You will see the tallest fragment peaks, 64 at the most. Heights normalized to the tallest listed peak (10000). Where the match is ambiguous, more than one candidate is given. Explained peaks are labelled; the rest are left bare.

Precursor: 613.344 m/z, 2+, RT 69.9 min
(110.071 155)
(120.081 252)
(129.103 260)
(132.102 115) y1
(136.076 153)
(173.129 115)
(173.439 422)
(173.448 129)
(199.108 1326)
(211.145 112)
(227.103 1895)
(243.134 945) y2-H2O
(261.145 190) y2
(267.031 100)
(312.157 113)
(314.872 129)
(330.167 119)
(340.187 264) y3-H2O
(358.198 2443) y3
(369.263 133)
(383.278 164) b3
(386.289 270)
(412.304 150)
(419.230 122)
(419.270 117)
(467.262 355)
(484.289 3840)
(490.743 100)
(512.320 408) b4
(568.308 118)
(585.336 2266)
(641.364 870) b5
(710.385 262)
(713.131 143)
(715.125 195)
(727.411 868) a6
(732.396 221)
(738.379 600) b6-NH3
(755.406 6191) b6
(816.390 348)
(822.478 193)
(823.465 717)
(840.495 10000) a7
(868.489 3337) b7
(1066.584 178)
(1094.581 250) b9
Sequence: RIIEENIPEL - 99%
Formula: C54H92N14O18; Matched intensity: 64%; Cleavages seen: 7 of 9; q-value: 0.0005; Protein match: Nuclear RNA export factor 1 (NXF1, Q9UBU9); Species: Homo sapiens; Observed mass: 1224.673 Da; Stretches of unproven order: R1-I3

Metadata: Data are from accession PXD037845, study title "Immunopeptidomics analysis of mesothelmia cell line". This sample is of Homo sapiens origin. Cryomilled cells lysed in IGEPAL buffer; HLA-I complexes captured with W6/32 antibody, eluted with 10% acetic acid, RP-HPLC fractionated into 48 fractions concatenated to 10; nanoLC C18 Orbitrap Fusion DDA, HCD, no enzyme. The peptides were analyzed without enzymatic digestion. The instrument was Orbitrap Fusion.